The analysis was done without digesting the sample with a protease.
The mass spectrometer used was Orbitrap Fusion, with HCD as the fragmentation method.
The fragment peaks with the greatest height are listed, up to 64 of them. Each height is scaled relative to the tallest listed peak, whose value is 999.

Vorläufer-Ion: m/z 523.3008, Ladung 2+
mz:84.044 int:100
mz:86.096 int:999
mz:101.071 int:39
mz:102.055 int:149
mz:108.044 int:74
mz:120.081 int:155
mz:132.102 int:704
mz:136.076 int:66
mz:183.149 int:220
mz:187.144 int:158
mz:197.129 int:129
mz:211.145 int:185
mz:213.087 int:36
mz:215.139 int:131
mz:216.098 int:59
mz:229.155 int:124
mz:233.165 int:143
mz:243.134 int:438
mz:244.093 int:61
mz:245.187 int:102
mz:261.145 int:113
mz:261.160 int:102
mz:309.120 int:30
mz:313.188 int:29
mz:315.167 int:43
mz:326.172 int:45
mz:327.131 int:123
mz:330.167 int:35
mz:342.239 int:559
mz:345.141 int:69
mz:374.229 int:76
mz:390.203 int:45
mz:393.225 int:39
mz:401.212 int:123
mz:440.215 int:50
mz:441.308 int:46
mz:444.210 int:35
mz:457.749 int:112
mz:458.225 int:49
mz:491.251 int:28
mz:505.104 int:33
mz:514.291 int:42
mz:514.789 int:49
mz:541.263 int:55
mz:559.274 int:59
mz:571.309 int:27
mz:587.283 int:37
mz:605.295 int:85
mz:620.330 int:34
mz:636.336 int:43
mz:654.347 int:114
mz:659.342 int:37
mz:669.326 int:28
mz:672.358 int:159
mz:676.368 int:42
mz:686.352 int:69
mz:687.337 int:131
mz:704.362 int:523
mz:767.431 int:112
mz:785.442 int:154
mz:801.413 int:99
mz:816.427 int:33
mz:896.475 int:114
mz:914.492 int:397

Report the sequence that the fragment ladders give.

The precursor ion at m/z 523.3008 carries charge 2+, so its neutral mass is 1044.587 Da.

Take water plus a proton (19.018) as the start and read the y series from the C-terminus:
y1 132.102: +113.084 = L/I
y2 245.187: +113.085 = L/I
y3 342.239: +97.052 = P
y4 441.308: +99.069 = V
y ion 785.442: +344.134 = a stretch that the mass alone does not identify
Last y ion to MH+: 260.15 = a gap (could be F + L/I, in either order)

b-ion series, N-terminus onward, starting at 1.007 (a proton):
b2 261.160: +260.153 = a gap (could be F + L/I, in either order)
b3 390.203: +129.043 = E
b4 491.251: +101.048 = T
b5 605.295: +114.044 = N
b6 704.362: +99.067 = V
b7 801.413: +97.051 = P
b8 914.492: +113.079 = L/I
Gap between the last b ion and the whole peptide (MH+, less water): 113.09 = L/I

The steps fix [260.153 Da]ETNVPLL, where a mass stands for residues that they leave open. L = Leu or Ile.

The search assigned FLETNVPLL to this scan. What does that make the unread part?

FL weighs 260.152, for the gap of 260.153.
The peptide's calculated mass is 1044.586 Da.

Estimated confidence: 0.99
Fragment assignments: 84.044 (immonium E-H2O); 86.096 (immonium L/I); 102.055 (immonium E); 120.081 (immonium F); 132.102 (y1); 183.149 (internal PL-CO); 197.129 (internal VP); 211.145 (internal PL); 215.139 (internal LE-CO); 216.098 (internal TN); 233.165 (a2); 243.134 (internal LE); 245.187 (y2); 261.160 (b2); 315.167 (internal TNV); 327.131 (internal ETN-H2O); 342.239 (y3); 345.141 (internal ETN); 390.203 (b3); 441.308 (y4); 444.210 (internal ETNV); 458.225 (internal LETN); 491.251 (b4); 514.291 (p-H2O++); 514.789 (p-NH3++); 587.283 (b5-H2O); 605.295 (b5); 676.368 (a6); 686.352 (b6-H2O); 687.337 (b6-NH3); 704.362 (b6); 767.431 (y7-H2O); 785.442 (y7); 801.413 (b7); 914.492 (b8)